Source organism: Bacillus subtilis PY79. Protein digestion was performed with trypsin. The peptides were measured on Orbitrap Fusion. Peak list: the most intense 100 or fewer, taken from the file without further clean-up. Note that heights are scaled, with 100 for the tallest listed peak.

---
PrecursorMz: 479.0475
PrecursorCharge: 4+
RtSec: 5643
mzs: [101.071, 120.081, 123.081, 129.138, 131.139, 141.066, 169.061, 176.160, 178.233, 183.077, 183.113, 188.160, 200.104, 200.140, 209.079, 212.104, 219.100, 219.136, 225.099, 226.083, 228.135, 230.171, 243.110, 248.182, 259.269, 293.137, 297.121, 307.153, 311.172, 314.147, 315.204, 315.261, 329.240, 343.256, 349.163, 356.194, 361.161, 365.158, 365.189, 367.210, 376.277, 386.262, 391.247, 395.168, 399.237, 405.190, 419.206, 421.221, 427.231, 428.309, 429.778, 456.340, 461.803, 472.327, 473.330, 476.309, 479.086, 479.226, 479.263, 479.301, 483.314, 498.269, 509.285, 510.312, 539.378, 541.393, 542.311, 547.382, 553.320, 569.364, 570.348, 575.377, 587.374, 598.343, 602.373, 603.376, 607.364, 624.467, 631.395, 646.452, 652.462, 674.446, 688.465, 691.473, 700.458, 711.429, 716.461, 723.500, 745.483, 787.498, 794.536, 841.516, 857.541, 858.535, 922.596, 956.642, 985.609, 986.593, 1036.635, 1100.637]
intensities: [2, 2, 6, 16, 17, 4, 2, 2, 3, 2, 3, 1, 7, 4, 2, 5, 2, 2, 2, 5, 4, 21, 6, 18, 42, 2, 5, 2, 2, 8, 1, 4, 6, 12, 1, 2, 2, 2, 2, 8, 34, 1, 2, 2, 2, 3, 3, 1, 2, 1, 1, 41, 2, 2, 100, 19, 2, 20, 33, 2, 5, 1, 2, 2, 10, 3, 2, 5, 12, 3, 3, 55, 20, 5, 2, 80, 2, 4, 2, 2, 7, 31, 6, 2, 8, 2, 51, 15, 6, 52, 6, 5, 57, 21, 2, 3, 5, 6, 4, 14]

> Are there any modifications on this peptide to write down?
Yes (a TMT 6/10/11-plex tag on the N-terminus, oxidation on M3 and a TMT 6/10/11-plex tag on K13).

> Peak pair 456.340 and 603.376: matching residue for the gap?
The gap comes to 147.036. The residue that fits is methionine (M) with oxidation, residue mass 147.035.

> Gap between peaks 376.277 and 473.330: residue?
It works out to 97.053, which fits proline (P) (residue mass 97.053).

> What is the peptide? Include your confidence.
[TMT6plex]-ILM[Oxidation]LAAQNILNPK[TMT6plex] - 0.99

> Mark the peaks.
* 376.28 = y1
* 473.33 = y2
* 587.37 = y3
* 700.46 = y4
* 343.26 = b1
* 456.34 = b2
* 603.38 = b3
* 716.46 = b4
* 787.50 = b5
* 986.59 = b7
* 1100.64 = b8
* 569.36 = y3-H2O
* 570.35 = y3-NH3
* 539.38 = b3-CH4SO
* 652.46 = b4-CH4SO
* 723.50 = b5-CH4SO
* 794.54 = b6-CH4SO
* 922.60 = b7-CH4SO
* 1036.64 = b8-CH4SO
* 315.26 = a1
* 575.38 = a3
* 688.47 = a4
* 200.10 = int(AQ)
* 200.14 = int(NI-CO)
* 212.10 = int(NP)
* 228.14 = int(NI)
* 243.11 = int(QN)
* 314.15 = int(AQN)
* 356.19 = int(QNI)
* 427.23 = int(AQNI)
* 101.07 = imm. Q
* 230.17 = intact tag
* 129.14 = tag reporter
* 131.14 = tag reporter